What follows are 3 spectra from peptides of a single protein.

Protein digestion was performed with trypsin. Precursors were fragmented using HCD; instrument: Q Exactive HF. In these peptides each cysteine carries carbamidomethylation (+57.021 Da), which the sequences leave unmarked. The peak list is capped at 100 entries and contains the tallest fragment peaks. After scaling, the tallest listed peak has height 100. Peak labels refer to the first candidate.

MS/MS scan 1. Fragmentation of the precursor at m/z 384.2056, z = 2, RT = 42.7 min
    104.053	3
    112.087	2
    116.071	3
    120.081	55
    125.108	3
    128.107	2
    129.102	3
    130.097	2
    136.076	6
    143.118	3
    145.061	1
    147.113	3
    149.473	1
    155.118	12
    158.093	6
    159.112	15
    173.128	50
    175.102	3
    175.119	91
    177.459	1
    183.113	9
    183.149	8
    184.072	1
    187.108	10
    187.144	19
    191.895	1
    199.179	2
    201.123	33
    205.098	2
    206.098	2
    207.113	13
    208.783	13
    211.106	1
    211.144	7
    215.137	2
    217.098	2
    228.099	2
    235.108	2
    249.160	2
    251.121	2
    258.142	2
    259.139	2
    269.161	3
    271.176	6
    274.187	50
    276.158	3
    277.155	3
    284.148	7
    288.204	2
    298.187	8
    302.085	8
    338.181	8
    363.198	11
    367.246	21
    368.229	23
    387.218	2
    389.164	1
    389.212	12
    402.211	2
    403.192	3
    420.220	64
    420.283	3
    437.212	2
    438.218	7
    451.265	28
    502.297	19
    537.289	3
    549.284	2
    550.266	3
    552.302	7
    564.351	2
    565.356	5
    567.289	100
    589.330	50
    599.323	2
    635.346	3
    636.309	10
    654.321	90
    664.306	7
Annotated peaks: [(175.119, "y(1)"), (363.198, "y(3)"), (420.220, "y(4)"), (567.289, "y(5)"), (284.148, "y(5)++"), (654.321, "y(6)"), (201.123, "b(2)"), (158.093, "y(1)-NH3"), (259.139, "y(2)-NH3"), (402.211, "y(4)-H2O"), (403.192, "y(4)-NH3"), (550.266, "y(5)-NH3"), (636.309, "y(6)-H2O"), (183.113, "b(2)-H2O"), (173.128, "a(2)"), (145.061, "internal GS"), (205.098, "internal FG"), (207.113, "internal SF-CO"), (217.098, "internal SF-H2O"), (235.108, "internal SF"), (112.087, "imm(R-NH3)"), (120.081, "imm(F)")]
Peptide: LSFGSTR
Reliability: firm

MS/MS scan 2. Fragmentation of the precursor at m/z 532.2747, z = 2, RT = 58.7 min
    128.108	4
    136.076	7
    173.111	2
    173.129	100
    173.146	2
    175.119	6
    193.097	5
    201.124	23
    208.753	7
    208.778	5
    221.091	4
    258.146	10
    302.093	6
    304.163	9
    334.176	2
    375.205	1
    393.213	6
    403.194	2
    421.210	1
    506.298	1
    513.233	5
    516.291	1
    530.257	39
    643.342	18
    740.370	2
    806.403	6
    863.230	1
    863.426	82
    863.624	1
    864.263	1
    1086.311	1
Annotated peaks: [(175.119, "y(1)"), (304.163, "y(2)"), (530.257, "y(4)"), (643.342, "y(5)"), (806.403, "y(6)"), (863.426, "y(7)"), (201.124, "b(2)"), (258.146, "b(3)"), (421.210, "b(4)"), (513.233, "y(4)-NH3"), (403.194, "b(4)-H2O"), (173.129, "a(2)"), (393.213, "a(4)"), (193.097, "internal GY-CO"), (221.091, "internal GY"), (334.176, "internal IGY"), (136.076, "imm(Y)")]
Peptide: SIGYLPEER
Reliability: firm

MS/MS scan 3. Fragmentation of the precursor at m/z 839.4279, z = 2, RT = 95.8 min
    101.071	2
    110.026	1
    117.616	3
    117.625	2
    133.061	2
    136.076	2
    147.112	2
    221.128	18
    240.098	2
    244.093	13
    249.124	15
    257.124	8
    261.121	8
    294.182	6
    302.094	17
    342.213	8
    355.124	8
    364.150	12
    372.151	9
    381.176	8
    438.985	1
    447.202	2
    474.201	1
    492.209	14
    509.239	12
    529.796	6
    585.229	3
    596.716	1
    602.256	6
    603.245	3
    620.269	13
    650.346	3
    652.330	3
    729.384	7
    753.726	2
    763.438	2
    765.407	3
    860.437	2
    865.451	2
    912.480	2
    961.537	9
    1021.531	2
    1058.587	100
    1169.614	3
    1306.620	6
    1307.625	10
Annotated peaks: [(147.112, "y(1)"), (294.182, "y(2)"), (650.346, "y(5)"), (763.438, "y(6)"), (961.537, "y(8)"), (1058.587, "y(9)"), (529.796, "y(9)++"), (249.124, "b(2)"), (364.150, "b(3)"), (492.209, "b(4)"), (620.269, "b(5)"), (1169.614, "y(10)-NH3"), (474.201, "b(4)-H2O"), (602.256, "b(5)-H2O"), (603.245, "b(5)-NH3"), (221.128, "a(2)"), (244.093, "internal DQ"), (257.124, "internal QQ"), (372.151, "internal DQQ"), (652.330, "internal PPTLNE"), (101.071, "imm(Q)")]
Peptide: TFDQQPPTLNEIFK
Reliability: firm

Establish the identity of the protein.
Sodium ABC transporter ATP-binding protein (BSQ49_01305, A0A3Q8CXX4, Liquorilactobacillus hordei).

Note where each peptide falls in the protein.
SIGYLPEER (71-79), LSFGSTR (217-223), TFDQQPPTLNEIFK (277-290).

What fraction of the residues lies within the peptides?
Of the 295 residues in the protein, the peptides cover 30, or 10%.